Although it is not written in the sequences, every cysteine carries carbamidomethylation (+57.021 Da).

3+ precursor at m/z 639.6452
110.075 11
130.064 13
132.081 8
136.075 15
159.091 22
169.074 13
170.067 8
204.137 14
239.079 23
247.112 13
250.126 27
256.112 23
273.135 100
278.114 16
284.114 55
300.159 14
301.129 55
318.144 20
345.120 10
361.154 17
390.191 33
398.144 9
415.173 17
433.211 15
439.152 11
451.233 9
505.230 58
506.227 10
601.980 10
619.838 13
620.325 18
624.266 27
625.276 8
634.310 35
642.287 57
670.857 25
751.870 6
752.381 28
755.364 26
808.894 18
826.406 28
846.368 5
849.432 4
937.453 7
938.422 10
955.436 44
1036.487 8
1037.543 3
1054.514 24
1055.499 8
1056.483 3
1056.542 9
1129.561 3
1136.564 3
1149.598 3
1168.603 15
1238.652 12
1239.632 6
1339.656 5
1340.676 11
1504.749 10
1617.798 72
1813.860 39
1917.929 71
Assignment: NWNYTALVEAIHN(deam)GEGK (0.99)
Calculated mass: 1915.9064 Da | Explained intensity: 47% | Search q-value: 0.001 | Neutral mass: 1915.914 Da | Order not fixed by the main ion series: N1-W2, Y4-T5, A6-L7, G14-E15, G16-K17
Ion assignments:
a2+ 273.135
y5+ 505.230
y6+ 642.287
b2+ 301.129
y9+ 955.436
y4+ 390.191
y8+ 826.406
y6-H2O+ 624.266
y7+ 755.364
y10+ 1054.514
immonium W 159.091
y15++ 808.894
b3+ 415.173
internal NY 278.114
immonium Y 136.075
y2+ 204.137
y12+ 1238.652
y9-NH3+ 938.422
internal EAIH 451.233
b3-NH3+ 398.144
y10-H2O+ 1036.487
y9-H2O+ 937.453
y14++ 751.870
b7-NH3+ 846.368
y11-H2O+ 1149.598

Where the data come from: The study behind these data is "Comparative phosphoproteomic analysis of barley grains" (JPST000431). Sample conditions: organism: Hordeum vulgare; material: seed embryo; extract: phosphopeptide enrichment (HAMMOC). Proteins were subjected to digestion with trypsin. Spectra from TripleTOF 5600.